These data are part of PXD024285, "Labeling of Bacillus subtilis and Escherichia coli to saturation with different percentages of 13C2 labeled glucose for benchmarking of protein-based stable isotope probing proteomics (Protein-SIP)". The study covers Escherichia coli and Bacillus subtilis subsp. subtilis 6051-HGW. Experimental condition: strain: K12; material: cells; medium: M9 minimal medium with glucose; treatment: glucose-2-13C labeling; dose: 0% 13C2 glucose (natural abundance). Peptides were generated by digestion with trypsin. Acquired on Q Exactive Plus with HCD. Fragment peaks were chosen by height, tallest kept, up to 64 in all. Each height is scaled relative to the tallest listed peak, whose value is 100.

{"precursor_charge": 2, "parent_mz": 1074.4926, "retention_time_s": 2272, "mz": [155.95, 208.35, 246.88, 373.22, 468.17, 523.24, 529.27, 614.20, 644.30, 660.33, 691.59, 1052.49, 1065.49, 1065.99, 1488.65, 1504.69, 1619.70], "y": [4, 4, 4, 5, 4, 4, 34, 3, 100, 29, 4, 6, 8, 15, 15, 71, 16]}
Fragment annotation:
y(3) 373.22
y(6) 660.33
y(14) 1504.69
y(15) 1619.70
b(4) 529.27
b(5) 644.30
b(13) 1488.65
b(9)-H2O 1052.49
p-H2O 2+ 1065.49
p-NH3 2+ 1065.99
Best candidate: REKDDPQNSTTTDTGETPR
Probability: 0.60
Lower-ranked matches: n/a